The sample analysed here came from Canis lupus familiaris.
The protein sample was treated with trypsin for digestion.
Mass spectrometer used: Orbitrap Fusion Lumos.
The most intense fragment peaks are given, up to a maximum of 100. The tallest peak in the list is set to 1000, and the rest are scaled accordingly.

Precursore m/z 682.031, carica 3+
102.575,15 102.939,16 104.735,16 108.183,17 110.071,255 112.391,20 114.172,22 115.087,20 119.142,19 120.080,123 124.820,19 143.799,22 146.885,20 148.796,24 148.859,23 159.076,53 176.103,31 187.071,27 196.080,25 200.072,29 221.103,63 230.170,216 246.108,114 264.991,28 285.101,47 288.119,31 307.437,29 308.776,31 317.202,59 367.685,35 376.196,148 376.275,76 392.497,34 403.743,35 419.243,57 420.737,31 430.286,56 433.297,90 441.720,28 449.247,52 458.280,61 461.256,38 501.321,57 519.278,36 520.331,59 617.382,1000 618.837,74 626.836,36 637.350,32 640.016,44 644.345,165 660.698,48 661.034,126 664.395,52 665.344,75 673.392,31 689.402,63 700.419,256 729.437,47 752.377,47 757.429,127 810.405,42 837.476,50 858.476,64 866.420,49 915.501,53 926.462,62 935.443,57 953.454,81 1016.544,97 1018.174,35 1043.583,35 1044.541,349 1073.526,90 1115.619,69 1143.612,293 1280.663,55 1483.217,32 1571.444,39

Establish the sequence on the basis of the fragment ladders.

Neutral mass 2043.071 Da (precursor m/z 682.031, 3+).

From a start of water plus a proton (19.018), the y ions read from the C-terminal end:
y1 376.275: +357.257 = K(+229.16)
y2 433.297: +57.022 = G
y3 520.331: +87.034 = S
y4 617.382: +97.051 = P
Taking the last y ion from MH+ leaves 1426.70 = residues left unassigned

b fragments, read from the N-terminus, starting with one proton (1.007):
b(n) 458.280: +457.273 = a gap (could be D + L/I, or E + V, or M + P, after taking off the terminal +229.16, in either order)
b(n) 644.345: +186.065 = a gap (could be W, or A + D, or E + G, in either order)
b(n) 757.429: +113.084 = L/I
b(n) 858.476: +101.047 = T
b(n) 915.501: +57.025 = G
b(n) 1044.541: +129.040 = E
b(n) 1143.612: +99.071 = V
b(n) 1280.663: +137.051 = H

Given the precursor mass, the b ion at 1280.663 and the y ion at 617.382 break bonds that are 147.04 apart: M(+15.99)

Result: [457.273][186.065]LTGEVHM(ox)PSGK(tmt), incomplete where a mass is shown. Mass does not tell L from I, so L stands for either.

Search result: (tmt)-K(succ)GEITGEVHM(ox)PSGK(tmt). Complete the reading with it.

457.273: (tmt)-K(succ), 457.274 by calculation
186.065: GE, 186.064 by calculation
Whole peptide: calculated 2043.071 Da, measured 2043.071.

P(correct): 85%
Alternative assignments: (tmt)-K(succ)GEITGEVH(ox)MPSGK(tmt) (5%)
Interpreted peaks, taking the likeliest candidate: 376.275 y1; 433.297 y2; 520.331 y3; 617.382 y4; 458.280 b1; 644.345 b3; 757.429 b4; 858.476 b5; 915.501 b6; 1044.541 b7; 1143.612 b8; 1280.663 b9; 700.419 y5-CH4SO; 837.476 y6-CH4SO; 420.737 b5-H2O²⁺; 449.247 b6-H2O²⁺; 430.286 a1; 729.437 a4; 1016.544 a7; 1115.619 a8; 660.698 p-CH4SO³⁺; 159.076 int. TG; 187.071 int. GE; 285.101 int. HM(ox); 288.119 int. TGE; 110.071 Imm-H; 230.170 whole tag